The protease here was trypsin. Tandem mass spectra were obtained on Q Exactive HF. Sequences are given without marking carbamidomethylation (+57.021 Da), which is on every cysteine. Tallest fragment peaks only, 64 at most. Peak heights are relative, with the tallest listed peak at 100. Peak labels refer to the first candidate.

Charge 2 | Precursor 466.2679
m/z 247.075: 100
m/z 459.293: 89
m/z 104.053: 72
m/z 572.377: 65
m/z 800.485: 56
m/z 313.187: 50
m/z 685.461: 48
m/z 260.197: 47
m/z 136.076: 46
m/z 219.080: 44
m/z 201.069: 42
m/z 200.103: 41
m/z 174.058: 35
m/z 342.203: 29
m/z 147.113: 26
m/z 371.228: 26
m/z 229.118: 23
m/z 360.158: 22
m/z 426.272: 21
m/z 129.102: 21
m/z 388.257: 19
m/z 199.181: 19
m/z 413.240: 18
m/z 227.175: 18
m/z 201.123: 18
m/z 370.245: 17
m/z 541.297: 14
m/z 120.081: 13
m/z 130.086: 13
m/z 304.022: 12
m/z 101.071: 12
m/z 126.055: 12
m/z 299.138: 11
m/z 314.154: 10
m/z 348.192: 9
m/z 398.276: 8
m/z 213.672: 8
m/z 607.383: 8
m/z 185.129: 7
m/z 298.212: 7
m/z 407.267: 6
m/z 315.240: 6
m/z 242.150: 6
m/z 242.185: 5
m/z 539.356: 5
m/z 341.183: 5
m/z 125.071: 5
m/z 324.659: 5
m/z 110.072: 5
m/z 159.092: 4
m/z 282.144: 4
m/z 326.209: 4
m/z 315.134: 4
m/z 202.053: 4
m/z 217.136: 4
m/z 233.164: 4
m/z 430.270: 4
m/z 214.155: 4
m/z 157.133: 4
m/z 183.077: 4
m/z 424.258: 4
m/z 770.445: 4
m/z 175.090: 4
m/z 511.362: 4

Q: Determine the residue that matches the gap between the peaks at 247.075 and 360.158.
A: The match is leucine or isoleucine (L/I): gap 113.083, residue mass 113.084.

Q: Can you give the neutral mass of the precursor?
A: The expression (m/z − 1.00728) × 2 evaluates to 930.521 Da.

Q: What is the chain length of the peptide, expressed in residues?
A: 8 residues in total.

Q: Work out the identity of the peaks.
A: 247.075: b2+ | 459.293: y4+ | 104.053: imm M | 572.377: y5+ | 800.485: y7+ | 313.187: int LAQ | 685.461: y6+ | 260.197: y2+ | 219.080: a2+ | 200.103: int AQ | 342.203: int DLL | 147.113: y1+ | 371.228: y3-NH3+ | 229.118: int DL | 360.158: b3+ | 426.272: int LLAQ | 129.102: y1-H2O+ | 388.257: y3+ | 199.181: int LL-CO | 413.240: int DLLA | 227.175: int LL | 201.123: int DL-CO | 370.245: y3-H2O+ | 130.086: y1-NH3+ | 101.071: imm Q | 185.129: int LA | 298.212: int LLA | 242.150: int QI | 242.185: y2-H2O+ | 214.155: int QI-CO | 157.133: int LA-CO

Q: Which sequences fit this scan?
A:
1) MDLLAQIK, secure, 99%

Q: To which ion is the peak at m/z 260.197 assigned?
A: The peak at m/z 260.197 is y2+: the last 2 residues (IK), charge 1+.

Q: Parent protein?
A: Tol-Pal system beta propeller repeat protein TolB (tolB, A0AAI8MJC0), residues 86 to 93.